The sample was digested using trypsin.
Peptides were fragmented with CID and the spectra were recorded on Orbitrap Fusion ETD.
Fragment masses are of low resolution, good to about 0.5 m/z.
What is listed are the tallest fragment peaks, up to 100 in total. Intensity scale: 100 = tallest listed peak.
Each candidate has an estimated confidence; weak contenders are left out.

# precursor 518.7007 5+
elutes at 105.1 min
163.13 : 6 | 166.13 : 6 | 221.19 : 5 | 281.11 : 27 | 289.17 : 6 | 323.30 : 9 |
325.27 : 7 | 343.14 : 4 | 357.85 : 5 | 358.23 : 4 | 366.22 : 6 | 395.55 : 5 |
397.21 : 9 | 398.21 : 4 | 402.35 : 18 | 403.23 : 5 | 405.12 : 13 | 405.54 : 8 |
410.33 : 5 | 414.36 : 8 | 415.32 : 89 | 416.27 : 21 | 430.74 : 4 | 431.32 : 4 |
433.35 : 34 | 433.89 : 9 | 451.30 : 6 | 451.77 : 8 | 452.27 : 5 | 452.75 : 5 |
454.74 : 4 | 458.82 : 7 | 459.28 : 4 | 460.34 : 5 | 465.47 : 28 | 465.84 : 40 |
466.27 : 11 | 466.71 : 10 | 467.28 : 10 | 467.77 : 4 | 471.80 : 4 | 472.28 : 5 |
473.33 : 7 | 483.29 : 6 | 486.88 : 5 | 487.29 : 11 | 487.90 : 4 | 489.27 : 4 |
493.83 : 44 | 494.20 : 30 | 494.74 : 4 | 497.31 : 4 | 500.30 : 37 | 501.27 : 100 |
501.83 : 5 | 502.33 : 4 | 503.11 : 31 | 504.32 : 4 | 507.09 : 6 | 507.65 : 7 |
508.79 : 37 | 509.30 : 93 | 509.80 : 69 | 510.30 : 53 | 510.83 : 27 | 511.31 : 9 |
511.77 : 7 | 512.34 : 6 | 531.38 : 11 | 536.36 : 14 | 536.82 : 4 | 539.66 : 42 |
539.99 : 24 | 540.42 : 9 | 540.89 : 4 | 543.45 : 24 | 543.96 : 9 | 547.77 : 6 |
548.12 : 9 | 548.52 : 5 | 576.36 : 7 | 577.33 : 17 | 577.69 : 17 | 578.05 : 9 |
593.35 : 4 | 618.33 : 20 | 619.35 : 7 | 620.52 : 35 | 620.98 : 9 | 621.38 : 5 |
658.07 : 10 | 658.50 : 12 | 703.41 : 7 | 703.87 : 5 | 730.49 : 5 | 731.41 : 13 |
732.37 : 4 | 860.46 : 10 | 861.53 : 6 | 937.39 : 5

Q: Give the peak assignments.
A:
539.66,b_9+++
620.52,b_11+++
618.33,y_5
402.35,y_3
577.69,b_10+++
536.36,b_7++
731.41,y_6
487.29,y_8++
531.38,y_4
860.46,y_7
397.21,b_4
619.35,y_5 iso1
289.17,y_2
861.53,y_7 iso1
403.23,y_3 iso1
732.37,y_6 iso1

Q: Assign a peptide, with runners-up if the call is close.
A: HGDSLK[+304.2054]EIK[+304.2054]IEISELNR, 98%

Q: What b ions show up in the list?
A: b4, b7, b9, b10 and b11.